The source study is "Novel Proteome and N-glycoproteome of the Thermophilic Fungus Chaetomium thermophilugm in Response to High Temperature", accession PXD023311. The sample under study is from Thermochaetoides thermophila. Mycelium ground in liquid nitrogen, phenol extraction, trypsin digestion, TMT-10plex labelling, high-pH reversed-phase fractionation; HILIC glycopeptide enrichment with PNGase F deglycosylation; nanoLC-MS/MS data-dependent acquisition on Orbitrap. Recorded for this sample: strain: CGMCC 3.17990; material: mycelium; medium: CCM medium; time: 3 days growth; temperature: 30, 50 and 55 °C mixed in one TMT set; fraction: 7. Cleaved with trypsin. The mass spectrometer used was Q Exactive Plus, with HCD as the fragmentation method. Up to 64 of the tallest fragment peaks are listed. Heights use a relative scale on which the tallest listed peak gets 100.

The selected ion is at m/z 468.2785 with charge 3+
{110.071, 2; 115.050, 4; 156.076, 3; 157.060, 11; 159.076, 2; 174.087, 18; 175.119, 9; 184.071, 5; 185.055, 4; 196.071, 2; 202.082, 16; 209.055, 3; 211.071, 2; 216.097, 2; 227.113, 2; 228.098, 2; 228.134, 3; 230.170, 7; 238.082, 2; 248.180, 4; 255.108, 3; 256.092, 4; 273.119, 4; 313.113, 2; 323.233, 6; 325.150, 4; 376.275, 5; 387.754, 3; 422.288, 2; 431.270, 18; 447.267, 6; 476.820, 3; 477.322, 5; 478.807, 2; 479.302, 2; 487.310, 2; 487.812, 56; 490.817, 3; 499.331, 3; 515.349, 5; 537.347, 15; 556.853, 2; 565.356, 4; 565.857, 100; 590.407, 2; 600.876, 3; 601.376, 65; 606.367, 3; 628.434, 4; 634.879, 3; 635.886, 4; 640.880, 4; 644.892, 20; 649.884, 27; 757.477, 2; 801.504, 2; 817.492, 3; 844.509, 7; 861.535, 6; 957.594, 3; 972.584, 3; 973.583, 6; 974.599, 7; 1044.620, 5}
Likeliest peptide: NSAGVLSEIK[TMT6plex]R 99%
Modifications: a TMT 6/10/11-plex tag on K10 | Monoisotopic mass: 1401.8143 Da | Precursor error: -0.4 ppm | Explained intensity: 74% | Neutral mass: 1401.814 Da | Residues whose order the peaks leave open: I9-K10
Ions assigned:
{110.071, 2 "unassigned"; 115.050, 4 "unassigned"; 156.076, 3 "unassigned"; 157.060, 11 "unassigned"; 159.076, 2 "SA internal"; 174.087, 18 "a2+"; 175.119, 9 "y1+"; 184.071, 5 "b2-H2O+"; 185.055, 4 "b2-NH3+"; 196.071, 2 "unassigned"; 202.082, 16 "b2+"; 209.055, 3 "unassigned"; 211.071, 2 "unassigned"; 216.097, 2 "SAG internal"; 227.113, 2 "unassigned"; 228.098, 2 "unassigned"; 228.134, 3 "AGV internal"; 230.170, 7 "whole tag"; 238.082, 2 "unassigned"; 248.180, 4 "unassigned"; 255.108, 3 "b3-H2O+"; 256.092, 4 "b3-NH3+"; 273.119, 4 "b3+"; 313.113, 2 "b4-NH3+"; 323.233, 6 "y3++"; 325.150, 4 "unassigned"; 376.275, 5 "unassigned"; 387.754, 3 "y4++"; 422.288, 2 "unassigned"; 431.270, 18 "y5++"; 447.267, 6 "unassigned"; 476.820, 3 "unassigned"; 477.322, 5 "unassigned"; 478.807, 2 "y6-H2O++"; 479.302, 2 "y6-NH3++"; 487.310, 2 "unassigned"; 487.812, 56 "y6++"; 490.817, 3 "unassigned"; 499.331, 3 "unassigned"; 515.349, 5 "y2-NH3+"; 537.347, 15 "y7++"; 556.853, 2 "y8-H2O++"; 565.356, 4 "unassigned"; 565.857, 100 "y8++"; 590.407, 2 "unassigned"; 600.876, 3 "unassigned"; 601.376, 65 "y9++"; 606.367, 3 "unassigned"; 628.434, 4 "y3-NH3+"; 634.879, 3 "unassigned"; 635.886, 4 "y10-H2O++"; 640.880, 4 "unassigned"; 644.892, 20 "y10++"; 649.884, 27 "unassigned"; 757.477, 2 "y4-NH3+"; 801.504, 2 "unassigned"; 817.492, 3 "unassigned"; 844.509, 7 "y5-NH3+"; 861.535, 6 "y5+"; 957.594, 3 "y6-NH3+"; 972.584, 3 "unassigned"; 973.583, 6 "unassigned"; 974.599, 7 "unassigned"; 1044.620, 5 "unassigned"}